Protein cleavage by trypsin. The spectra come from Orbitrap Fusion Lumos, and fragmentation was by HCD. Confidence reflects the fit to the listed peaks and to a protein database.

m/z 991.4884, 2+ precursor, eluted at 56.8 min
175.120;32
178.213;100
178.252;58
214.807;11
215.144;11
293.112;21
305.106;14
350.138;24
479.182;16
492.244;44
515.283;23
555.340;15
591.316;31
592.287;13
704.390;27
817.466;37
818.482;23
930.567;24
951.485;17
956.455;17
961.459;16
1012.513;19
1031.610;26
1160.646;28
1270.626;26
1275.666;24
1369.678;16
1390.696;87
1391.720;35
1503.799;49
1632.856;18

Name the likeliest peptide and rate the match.
- DAYELDDETLLLVTTDR 0.99

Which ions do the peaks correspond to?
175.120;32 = y1
178.213;100 = ?
178.252;58 = ?
214.807;11 = ?
215.144;11 = ?
293.112;21 = YE internal
305.106;14 = ?
350.138;24 = b3
479.182;16 = b4
492.244;44 = y4
515.283;23 = ?
555.340;15 = ?
591.316;31 = y5
592.287;13 = ?
704.390;27 = y6
817.466;37 = y7
818.482;23 = ?
930.567;24 = y8
951.485;17 = ?
956.455;17 = ?
961.459;16 = ?
1012.513;19 = ?
1031.610;26 = y9
1160.646;28 = y10
1270.626;26 = ?
1275.666;24 = y11
1369.678;16 = ?
1390.696;87 = y12
1391.720;35 = ?
1503.799;49 = y13
1632.856;18 = y14

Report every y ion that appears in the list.
y1, y4, y5, y6, y7, y8, y9, y10, y11, y12, y13 and y14.

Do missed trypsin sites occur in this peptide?
None.

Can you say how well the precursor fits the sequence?
From the calculated m/z, 991.4837, an error of +4.8 ppm follows.

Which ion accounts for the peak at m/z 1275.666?
m/z 1275.666 is due to y11, that is, the last 11 residues (DETLLLVTTDR), charge 1+.